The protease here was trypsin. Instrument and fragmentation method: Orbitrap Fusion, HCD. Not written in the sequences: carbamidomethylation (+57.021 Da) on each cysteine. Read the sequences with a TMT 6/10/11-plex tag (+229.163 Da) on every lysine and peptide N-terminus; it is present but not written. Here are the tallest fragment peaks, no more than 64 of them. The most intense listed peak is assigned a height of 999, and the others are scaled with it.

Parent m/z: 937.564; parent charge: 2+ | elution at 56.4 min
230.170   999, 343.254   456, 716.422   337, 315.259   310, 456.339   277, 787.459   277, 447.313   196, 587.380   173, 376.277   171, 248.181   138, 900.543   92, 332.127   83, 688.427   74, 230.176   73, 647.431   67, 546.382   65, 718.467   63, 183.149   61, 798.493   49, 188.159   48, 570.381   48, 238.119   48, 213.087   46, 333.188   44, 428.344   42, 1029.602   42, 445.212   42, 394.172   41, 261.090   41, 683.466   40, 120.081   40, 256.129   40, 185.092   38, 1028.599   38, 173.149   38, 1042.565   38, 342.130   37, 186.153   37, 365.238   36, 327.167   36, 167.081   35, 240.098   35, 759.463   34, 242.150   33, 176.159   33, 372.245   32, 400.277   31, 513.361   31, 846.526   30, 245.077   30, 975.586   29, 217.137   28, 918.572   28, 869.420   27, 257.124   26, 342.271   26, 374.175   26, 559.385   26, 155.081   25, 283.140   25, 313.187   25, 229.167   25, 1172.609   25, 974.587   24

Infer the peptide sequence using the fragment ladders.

A precursor at m/z 937.564 with charge 2+ means a neutral mass of 1873.113 Da.

The y ions, taken from the C-terminus, build up from water plus a proton (19.018):
y1 376.277: +357.259 = K(+229.16)
y2 447.313: +71.036 = A
y3 546.382: +99.069 = V
y4 647.431: +101.049 = T
y5 718.467: +71.036 = A
y6 846.526: +128.059 = Q
y7 974.587: +128.061 = Q
From the last y ion to the whole peptide (MH+): 899.53 = residues left unassigned

The b ladder begins at 1.007 (a proton) and is read from the N-terminus:
b1 343.254: +342.247 = L/I with the terminal +229.16
b2 456.339: +113.085 = L/I
b3 587.380: +131.041 = M
b4 716.422: +129.042 = E
b5 787.459: +71.037 = A
b6 900.543: +113.084 = L/I
b7 1028.599: +128.056 = Q

The matched peptide is IIMEAIQQATVAK, calculated mass 1873.111 Da. Caveat: nothing in these steps tells L from I.

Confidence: 99%
Matched peaks:
| m/z | ion |
|---|---|
| 230.170 | intact tag |
| 242.150 | internal IQ |
| 257.124 | internal QQ |
| 261.090 | internal ME |
| 313.187 | internal AIQ |
| 315.259 | a1 |
| 332.127 | internal MEA |
| 343.254 | b1 |
| 374.175 | internal IME |
| 376.277 | y1 |
| 428.344 | a2 |
| 445.212 | internal IMEA |
| 447.313 | y2 |
| 456.339 | b2 |
| 546.382 | y3 |
| 559.385 | a3 |
| 587.380 | b3 |
| 647.431 | y4 |
| 688.427 | a4 |
| 716.422 | b4 |
| 718.467 | y5 |
| 759.463 | a5 |
| 787.459 | b5 |
| 846.526 | y6 |
| 900.543 | b6 |
| 974.587 | y7 |
| 975.586 | y7 iso1 |
| 1028.599 | b7 |
| 1029.602 | b7 iso1 |